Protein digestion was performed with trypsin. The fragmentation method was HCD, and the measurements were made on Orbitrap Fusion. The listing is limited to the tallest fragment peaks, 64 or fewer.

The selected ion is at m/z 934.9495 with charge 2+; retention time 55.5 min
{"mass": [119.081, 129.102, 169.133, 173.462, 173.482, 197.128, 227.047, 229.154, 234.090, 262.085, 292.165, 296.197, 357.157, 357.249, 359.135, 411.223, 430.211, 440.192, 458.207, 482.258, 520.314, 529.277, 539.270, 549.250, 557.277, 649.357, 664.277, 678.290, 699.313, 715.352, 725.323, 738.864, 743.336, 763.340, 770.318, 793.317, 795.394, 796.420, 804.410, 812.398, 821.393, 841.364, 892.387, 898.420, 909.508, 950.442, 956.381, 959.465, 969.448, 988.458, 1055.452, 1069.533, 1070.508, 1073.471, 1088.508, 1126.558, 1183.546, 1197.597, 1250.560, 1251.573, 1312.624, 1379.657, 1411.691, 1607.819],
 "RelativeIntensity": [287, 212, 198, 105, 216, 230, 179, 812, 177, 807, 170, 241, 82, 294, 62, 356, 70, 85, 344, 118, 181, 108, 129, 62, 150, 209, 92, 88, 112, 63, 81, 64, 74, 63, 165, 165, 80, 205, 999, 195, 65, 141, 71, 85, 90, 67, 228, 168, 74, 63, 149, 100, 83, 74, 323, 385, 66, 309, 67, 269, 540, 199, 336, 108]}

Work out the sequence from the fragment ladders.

Precursor m/z 934.9495, charge 2+, neutral mass 1867.884 Da.

We read the y series from the C-terminus, starting from water plus a proton (19.018):
y2 229.154: +210.136 = maybe L/I + P; order not shown
y3 357.249: +128.095 = K
y4 520.314: +163.065 = Y
y5 649.357: +129.043 = E
y6 796.420: +147.063 = F
y7 909.508: +113.088 = L/I
y8 1069.533: +160.025 = C(+57.02)
y9 1126.558: +57.025 = G
y10 1197.597: +71.039 = A
y11 1312.624: +115.027 = D
y12 1411.691: +99.067 = V
y14 1607.819: +196.128 = maybe P + V; order not shown
Last y -> MH+ (whole peptide): 261.07 = maybe C(+57.02) + T, or M(+15.99) + N; order not shown

b ladder, read from the N-terminal end, beginning with a proton (1.007):
b2 262.085: +261.078 = maybe C(+57.02) + T, or M(+15.99) + N; order not shown
b3 359.135: +97.050 = P
b4 458.207: +99.072 = V
b5 557.277: +99.070 = V
b7 743.336: +186.059 = maybe A + D, or E + G; order not shown
b ion 1073.471: +330.135 = unidentified residues

So far the sequence reads [gap 261.078]PVVDAGC(cam)LFEYK[gap 210.136], with masses in place of the unread parts. Leu and Ile weigh the same, so both are written L.

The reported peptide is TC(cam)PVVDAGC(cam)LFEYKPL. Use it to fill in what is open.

- TC(cam): calculated 261.078, observed 261.078
- PL: calculated 210.137, observed 210.136
Its calculated mass is 1867.885 Da, and the precursor gives 1867.884.

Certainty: 99%
Peak annotations: int(PV-CO) = 169.133 | int(PV) = 197.128 | y2 = 229.154 | a2 = 234.090 | b2 = 262.085 | int(YK) = 292.165 | int(PVV) = 296.197 | int(C(cam)PV) = 357.157 | y3 = 357.249 | b3 = 359.135 | int(PVVD) = 411.223 | a4 = 430.211 | b4-H2O = 440.192 | b4 = 458.207 | int(PVVDA) = 482.258 | y4 = 520.314 | a5 = 529.277 | b5-H2O = 539.270 | b5 = 557.277 | y5 = 649.357 | b7-H2O = 725.323 | b7 = 743.336 | y6 = 796.420 | y14++ = 804.410 | y7 = 909.508 | y8 = 1069.533 | b10 = 1073.471 | y9 = 1126.558 | y10 = 1197.597 | y11 = 1312.624 | y12 = 1411.691 | y14 = 1607.819